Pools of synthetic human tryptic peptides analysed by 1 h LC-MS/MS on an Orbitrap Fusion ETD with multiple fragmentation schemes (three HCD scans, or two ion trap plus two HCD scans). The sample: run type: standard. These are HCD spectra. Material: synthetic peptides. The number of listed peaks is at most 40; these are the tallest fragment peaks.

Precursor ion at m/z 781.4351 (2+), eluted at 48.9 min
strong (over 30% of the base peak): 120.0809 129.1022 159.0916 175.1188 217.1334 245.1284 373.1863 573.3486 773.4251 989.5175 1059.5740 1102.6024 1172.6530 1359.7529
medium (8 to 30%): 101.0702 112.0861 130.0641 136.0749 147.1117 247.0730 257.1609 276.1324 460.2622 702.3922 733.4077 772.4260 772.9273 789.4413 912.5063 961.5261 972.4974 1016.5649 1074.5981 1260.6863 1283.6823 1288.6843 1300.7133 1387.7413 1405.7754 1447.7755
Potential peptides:
  PFQIFRAELWVR, probability 99%
Modified residues: none; Precursor mass error: -0.6 ppm; Matched intensity: 86%; Bonds covered: 8 of 11; Neutral mass: 1560.856 Da; Residues whose order the peaks leave open: P1-F2, I4-R6
Peak identities:
m/z 101.0702: imm Q
m/z 112.0861: imm R-NH3
m/z 120.0809: imm F
m/z 159.0916: imm W
m/z 175.1188: y1
m/z 217.1334: a2
m/z 245.1284: b2
m/z 257.1609: y2-NH3
m/z 276.1324: internal FQ
m/z 373.1863: b3
m/z 460.2622: y3
m/z 573.3486: y4
m/z 702.3922: y5
m/z 772.4260: prec-H2O²⁺
m/z 772.9273: prec-NH3²⁺
m/z 773.4251: y6
m/z 789.4413: b6
m/z 912.5063: y7-NH3
m/z 961.5261: a8
m/z 972.4974: b8-NH3
m/z 989.5175: b8
m/z 1059.5740: y8-NH3
m/z 1102.6024: b9
m/z 1172.6530: y9-NH3
m/z 1260.6863: a10
m/z 1288.6843: b10
m/z 1300.7133: y10-NH3
m/z 1359.7529: a11
m/z 1387.7413: b11
m/z 1447.7755: y11-NH3